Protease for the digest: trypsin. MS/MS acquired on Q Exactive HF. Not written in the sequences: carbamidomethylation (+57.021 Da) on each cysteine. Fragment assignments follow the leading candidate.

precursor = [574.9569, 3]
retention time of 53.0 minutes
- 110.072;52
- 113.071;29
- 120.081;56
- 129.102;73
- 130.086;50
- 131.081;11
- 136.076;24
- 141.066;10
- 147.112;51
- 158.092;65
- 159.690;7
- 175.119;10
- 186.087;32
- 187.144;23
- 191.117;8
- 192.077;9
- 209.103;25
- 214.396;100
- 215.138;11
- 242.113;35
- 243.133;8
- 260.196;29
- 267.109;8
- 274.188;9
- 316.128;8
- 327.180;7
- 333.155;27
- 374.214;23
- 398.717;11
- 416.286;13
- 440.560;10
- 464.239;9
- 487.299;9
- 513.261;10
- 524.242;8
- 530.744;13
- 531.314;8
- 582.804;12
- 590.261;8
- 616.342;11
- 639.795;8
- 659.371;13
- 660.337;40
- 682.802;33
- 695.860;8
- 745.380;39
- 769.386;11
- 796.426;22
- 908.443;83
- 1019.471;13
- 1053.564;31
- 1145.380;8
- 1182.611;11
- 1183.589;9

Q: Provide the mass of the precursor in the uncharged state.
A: 1721.849 Da, i.e. (m/z − 1.00728) × 3.

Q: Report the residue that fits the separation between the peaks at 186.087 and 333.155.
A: Here the gap is 147.068, a match for phenylalanine (F) with its residue mass of 147.068.

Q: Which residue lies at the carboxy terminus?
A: Lysine (K)

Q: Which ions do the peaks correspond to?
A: [(147.112, "y1"), (260.196, "y2"), (416.286, "y4"), (531.314, "y5"), (659.371, "y6"), (796.426, "y7"), (398.717, "y7^2"), (1053.564, "y10"), (1182.611, "y11"), (660.337, "y12^2"), (695.860, "y13^2"), (464.239, "y13^3"), (769.386, "y14^2"), (513.261, "y14^3"), (186.087, "b2"), (333.155, "b3"), (682.802, "b13^2"), (129.102, "y1-18"), (130.086, "y1-17"), (582.804, "y11-18^2"), (316.128, "b3-17"), (158.092, "a2"), (209.103, "AH internal"), (267.109, "HE internal"), (110.072, "imm H"), (120.081, "imm F")]

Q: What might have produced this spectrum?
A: NAFAHESGIHQDGVLK
ID confidence: high, 99%